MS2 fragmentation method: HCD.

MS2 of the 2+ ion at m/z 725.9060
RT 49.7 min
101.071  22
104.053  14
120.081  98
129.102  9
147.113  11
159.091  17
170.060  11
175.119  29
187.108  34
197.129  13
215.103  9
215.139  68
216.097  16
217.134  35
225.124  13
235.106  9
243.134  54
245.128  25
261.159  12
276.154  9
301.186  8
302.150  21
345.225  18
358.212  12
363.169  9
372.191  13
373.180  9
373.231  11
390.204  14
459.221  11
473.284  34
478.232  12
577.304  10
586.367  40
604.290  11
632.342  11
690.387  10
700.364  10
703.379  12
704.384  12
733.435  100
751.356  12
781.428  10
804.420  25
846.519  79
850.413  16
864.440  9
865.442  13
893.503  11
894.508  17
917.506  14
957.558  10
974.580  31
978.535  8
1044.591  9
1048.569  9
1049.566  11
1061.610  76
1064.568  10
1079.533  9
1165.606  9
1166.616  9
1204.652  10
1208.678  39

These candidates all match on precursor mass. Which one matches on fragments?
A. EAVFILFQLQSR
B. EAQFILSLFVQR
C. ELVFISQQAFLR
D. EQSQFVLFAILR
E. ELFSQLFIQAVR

E, i.e. ELFSQLFIQAVR.

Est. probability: 99%
Peak labels: [(101.071, "Q immonium"), (120.081, "F immonium"), (175.119, "y1"), (215.139, "a2"), (216.097, "int SQ"), (225.124, "b2-H2O"), (235.106, "int FS"), (243.134, "b2"), (261.159, "int LF"), (345.225, "y3"), (363.169, "int FSQ"), (372.191, "b3-H2O"), (390.204, "b3"), (459.221, "b4-H2O"), (473.284, "y4"), (586.367, "y5"), (700.364, "b6-H2O"), (733.435, "y6"), (846.519, "y7"), (865.442, "b7"), (957.558, "y8-NH3"), (974.580, "y8"), (978.535, "b8"), (1044.591, "y9-NH3"), (1061.610, "y9"), (1208.678, "y10")]